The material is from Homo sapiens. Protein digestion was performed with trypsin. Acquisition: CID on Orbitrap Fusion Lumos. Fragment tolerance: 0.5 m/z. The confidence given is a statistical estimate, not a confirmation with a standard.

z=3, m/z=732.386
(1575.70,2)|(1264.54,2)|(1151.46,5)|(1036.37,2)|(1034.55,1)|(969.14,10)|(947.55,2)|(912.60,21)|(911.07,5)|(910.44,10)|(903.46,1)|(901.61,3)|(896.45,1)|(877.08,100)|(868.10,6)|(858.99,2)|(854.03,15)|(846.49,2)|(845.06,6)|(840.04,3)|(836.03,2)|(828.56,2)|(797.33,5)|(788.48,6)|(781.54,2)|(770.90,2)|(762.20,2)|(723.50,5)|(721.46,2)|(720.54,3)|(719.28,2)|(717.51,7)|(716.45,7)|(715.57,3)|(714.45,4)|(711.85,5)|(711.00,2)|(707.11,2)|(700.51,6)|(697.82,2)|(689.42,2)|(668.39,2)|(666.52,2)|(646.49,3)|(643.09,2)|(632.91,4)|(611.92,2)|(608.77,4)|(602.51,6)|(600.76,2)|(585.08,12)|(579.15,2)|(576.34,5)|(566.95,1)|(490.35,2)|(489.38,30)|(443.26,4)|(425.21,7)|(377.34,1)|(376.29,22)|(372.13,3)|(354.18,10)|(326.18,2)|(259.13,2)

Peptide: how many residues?
17 residues in total.

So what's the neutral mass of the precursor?
The m/z less the proton mass (1.00728), all multiplied by 3, is 2194.136 Da.

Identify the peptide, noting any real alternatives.
EELAPDQQHLSTEDLIK[+229.1629]
Est. probability: 0.99
Other contenders: nothing close

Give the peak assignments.
y13 2+ = 877.08 | y2 = 489.38 | y1 = 376.29 | y14 2+ = 912.60 | b15 2+ = 854.03 | y13 3+ = 585.08 | b3-H2O = 354.18 | y15 2+ = 969.14 | b16 2+ = 910.44 | y4 = 717.51 | b4-H2O = 425.21 | b15-H2O 2+ = 845.06 | y4-NH3 = 700.51 | y3 = 602.51 | y13-H2O 2+ = 868.10 | b14-H2O 2+ = 788.48 | b14 2+ = 797.33 | b4 = 443.26 | b16-H2O 2+ = 901.61 | b3 = 372.13 | y5 = 846.49 | b14-H2O = 1575.70 | y10 2+ = 707.11 | y9 2+ = 643.09 | y2 isotope = 490.35 | b2 = 259.13 | y11 2+ = 770.90 | y6 = 947.55 | y1 isotope = 377.34

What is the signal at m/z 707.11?
m/z 707.11 is labelled y10 2+, which refers to the last 10 residues (QHLSTEDLIK), charge 2+.

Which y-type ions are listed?
y1, y2, y3, y4, y5, y6, y9, y10, y11, y13, y14 and y15.